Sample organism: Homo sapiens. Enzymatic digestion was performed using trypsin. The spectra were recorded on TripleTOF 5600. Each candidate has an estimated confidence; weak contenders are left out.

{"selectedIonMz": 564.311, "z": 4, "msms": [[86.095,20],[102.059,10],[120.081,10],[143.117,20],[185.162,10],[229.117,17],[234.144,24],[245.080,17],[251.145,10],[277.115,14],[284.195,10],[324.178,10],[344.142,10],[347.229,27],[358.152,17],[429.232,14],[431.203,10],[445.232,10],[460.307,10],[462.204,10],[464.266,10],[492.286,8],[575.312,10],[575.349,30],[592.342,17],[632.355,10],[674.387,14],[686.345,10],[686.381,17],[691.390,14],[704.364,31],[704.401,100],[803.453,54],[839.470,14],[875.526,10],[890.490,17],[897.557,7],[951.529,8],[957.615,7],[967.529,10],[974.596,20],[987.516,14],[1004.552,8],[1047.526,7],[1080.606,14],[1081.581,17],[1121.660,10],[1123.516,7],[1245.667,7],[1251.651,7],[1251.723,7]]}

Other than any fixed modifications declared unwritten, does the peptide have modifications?
No, nothing to report.

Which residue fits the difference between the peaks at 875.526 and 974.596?
A gap of 99.070 fits valine (V), residue mass 99.068.

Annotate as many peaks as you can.
y2 +SK 234.144
y3 +L 347.229
y4 +I 460.307
y5 +D 575.349
y7 +VE 803.453
y8 +S 890.490
b3 +GLL 284.195
b8 875.526
b9 +V 974.596
b10 +F 1121.660
y6-H2O 686.381
y9-NH3 987.516
a2 143.117
internal NVHL 464.266
L/I immonium 86.095
F immonium 120.081

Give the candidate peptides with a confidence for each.
GLLQNVHLVFENSVEDILSK - confident